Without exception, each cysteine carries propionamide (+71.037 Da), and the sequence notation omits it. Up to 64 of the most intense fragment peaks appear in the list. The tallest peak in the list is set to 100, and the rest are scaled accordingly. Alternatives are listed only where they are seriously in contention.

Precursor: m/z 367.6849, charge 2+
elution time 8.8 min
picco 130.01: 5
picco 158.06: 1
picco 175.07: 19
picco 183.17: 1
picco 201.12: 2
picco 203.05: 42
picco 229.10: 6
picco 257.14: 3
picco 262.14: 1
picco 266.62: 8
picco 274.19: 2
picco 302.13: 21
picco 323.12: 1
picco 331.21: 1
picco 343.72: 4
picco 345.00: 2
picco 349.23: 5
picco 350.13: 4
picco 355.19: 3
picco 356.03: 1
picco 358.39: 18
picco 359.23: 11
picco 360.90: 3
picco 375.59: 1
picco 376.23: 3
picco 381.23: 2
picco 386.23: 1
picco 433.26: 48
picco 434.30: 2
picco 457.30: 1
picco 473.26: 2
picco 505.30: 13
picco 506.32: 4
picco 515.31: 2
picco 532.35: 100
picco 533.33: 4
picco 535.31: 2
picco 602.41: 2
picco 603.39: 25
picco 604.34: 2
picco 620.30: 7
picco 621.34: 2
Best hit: MAVGNSR
Estimated confidence: secure, 99%
PTMs: none | Chemical formula: C28H51N11O10S | Calculated mass: 733.3541 Da | Mass error: +1.5 ppm | Intensity explained: 71% | Precursor neutral mass: 733.355 Da
Fragment assignments: 175.07 (y1 or a2) | 203.05 (b2) | 266.62 (y5(2+)) | 302.13 (b3) | 376.23 (y3) | 433.26 (y4) | 434.30 (y4 13C) | 532.35 (y5) | 533.33 (y5 13C) | 603.39 (y6) | 604.34 (y6 13C)

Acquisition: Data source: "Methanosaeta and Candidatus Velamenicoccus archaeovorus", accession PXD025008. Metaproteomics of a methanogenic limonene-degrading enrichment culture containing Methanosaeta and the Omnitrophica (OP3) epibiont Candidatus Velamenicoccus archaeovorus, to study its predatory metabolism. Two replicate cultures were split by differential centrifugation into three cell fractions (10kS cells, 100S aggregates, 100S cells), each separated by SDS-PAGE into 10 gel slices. The sample: run type: fraction series; organism: Methanosaeta and Candidatus Velamenicoccus archaeovorus (enrichment culture); material: cells; medium: methanogenic medium with limonene as carbon source; extract: 10 000 S pellet (10kS cells); fraction: gel slice 10. Protease used: trypsin. How were the spectra acquired? On LTQ Orbitrap Velos, using CID. Fragment tolerance: 0.5 m/z.